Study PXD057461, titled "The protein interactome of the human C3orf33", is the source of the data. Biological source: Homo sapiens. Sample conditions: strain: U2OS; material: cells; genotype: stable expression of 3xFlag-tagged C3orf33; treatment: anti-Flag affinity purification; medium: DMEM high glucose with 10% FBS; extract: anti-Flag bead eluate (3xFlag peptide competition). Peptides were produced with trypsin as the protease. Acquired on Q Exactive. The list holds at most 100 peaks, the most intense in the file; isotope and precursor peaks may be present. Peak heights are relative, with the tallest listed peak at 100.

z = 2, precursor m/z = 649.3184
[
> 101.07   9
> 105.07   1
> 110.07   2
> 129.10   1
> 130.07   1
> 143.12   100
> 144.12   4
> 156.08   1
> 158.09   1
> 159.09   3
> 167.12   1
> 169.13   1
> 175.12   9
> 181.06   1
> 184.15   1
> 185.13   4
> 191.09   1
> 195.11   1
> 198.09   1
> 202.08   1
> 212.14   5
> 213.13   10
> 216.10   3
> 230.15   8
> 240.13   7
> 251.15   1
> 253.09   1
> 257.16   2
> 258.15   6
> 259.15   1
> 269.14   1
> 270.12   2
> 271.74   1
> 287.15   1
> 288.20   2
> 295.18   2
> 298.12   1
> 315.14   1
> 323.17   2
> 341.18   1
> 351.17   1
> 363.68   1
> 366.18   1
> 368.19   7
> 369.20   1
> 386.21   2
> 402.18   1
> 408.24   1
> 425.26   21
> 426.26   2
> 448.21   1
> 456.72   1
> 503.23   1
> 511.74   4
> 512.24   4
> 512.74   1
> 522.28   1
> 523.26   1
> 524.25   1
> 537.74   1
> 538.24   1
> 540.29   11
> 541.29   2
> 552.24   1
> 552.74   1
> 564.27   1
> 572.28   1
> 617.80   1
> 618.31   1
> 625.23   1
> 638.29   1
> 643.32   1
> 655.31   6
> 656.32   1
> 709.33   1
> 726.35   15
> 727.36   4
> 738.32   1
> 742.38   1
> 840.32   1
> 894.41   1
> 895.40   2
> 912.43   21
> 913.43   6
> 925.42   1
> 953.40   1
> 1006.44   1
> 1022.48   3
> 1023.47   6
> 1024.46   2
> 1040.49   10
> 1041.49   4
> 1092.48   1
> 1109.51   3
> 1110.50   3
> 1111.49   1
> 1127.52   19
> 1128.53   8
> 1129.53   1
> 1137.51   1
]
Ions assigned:
175.12 → y1 +R
288.20 → y2 +L
425.26 → y3 +H
540.29 → y4 +D
655.31 → y5 +D
726.35 → y6 +A
363.68 → y6(2+)
912.43 → y7 +W
456.72 → y7(2+)
1040.49 → y8 +Q
1127.52 → y9 +S
564.27 → y9(2+)
258.15 → b2 +[Carbamidomethyl]-IS
386.21 → b3 +Q
572.28 → b4 +W
643.32 → b5 +A
158.09 → y1-17
408.24 → y3-17
522.28 → y4-18
523.26 → y4-17
638.29 → y5-17
709.33 → y6-17
895.40 → y7-17
448.21 → y7-17(2+)
1022.48 → y8-18
1023.47 → y8-17
511.74 → y8-18(2+)
512.24 → y8-17(2+)
1109.51 → y9-18
1110.50 → y9-17
240.13 → b2-18
143.12 → a1
230.15 → a2
198.09 → int. SQ-18
216.10 → int. SQ
251.15 → int. HL
253.09 → int. DH
287.15 → int. QW-28
315.14 → int. QW
366.18 → int. DHL
402.18 → int. SQW
101.07 → Q immonium
110.07 → H immonium
159.09 → W immonium
144.12 → a1 iso1
426.26 → y3 iso1
512.74 → y8-17(2+) iso1
541.29 → y4 iso1
656.32 → y5 iso1
727.36 → y6 iso1
913.43 → y7 iso1
1024.46 → y8-17 iso1
1041.49 → y8 iso1
1128.53 → y9 iso1
1129.53 → y9 iso2
Sequences that fit:
1) [Carbamidomethyl]-ISQWADDHLR (confidence 0.85)
2) none of these (confidence 0.15)
Mods: carbamidomethylation on the N-terminus
Theoretical neutral mass: 1296.6211 Da
Bonds covered: 9 of 9
Source protein: Protein C3orf33 (C3orf33, Q6P1S2)
Organism: Homo sapiens
Precursor neutral mass: 1296.622 Da
Stretches of unproven order: none